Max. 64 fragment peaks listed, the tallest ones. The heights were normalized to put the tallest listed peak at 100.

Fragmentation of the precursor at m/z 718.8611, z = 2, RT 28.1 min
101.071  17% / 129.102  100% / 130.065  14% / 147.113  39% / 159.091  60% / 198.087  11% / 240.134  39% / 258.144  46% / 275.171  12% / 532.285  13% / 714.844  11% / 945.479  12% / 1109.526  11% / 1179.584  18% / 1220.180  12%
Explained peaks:
  147.113 y1+ +K
  275.171 y2+ +Q
  532.285 y4+ +AW
  945.479 y8+
  1179.584 y10+ +AY
  258.144 b2+ +KE
  129.102 y1-H2O+
  240.134 b2-H2O+
  101.071 Q immonium
  159.091 W immonium
Suggested sequence: KEAYANLDAWQK - 0.90
Formula: C65H97N17O20; Monoisotopic mass: 1435.7096 Da; Precursor mass error: -1.3 ppm; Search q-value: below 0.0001; Source protein: Acetyl-coenzyme A carboxylase carboxyl transferase subunit alpha (accA, B8H2N7); Residues: 50-61; Organism: Caulobacter vibrioides; Neutral mass: 1435.708 Da; Order taken from the database: K1-E2, A3-Y4, A5-D8, A9-W10

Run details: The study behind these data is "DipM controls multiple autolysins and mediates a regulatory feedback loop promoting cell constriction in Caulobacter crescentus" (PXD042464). The sample material stems from Caulobacter vibrioides. Sample conditions: strain: NA1000 derivative; material: cells; extract: anti-FLAG co-immunoprecipitation after formaldehyde crosslinking. The digestion used trypsin. Which instrument and fragmentation? Q Exactive Plus and HCD.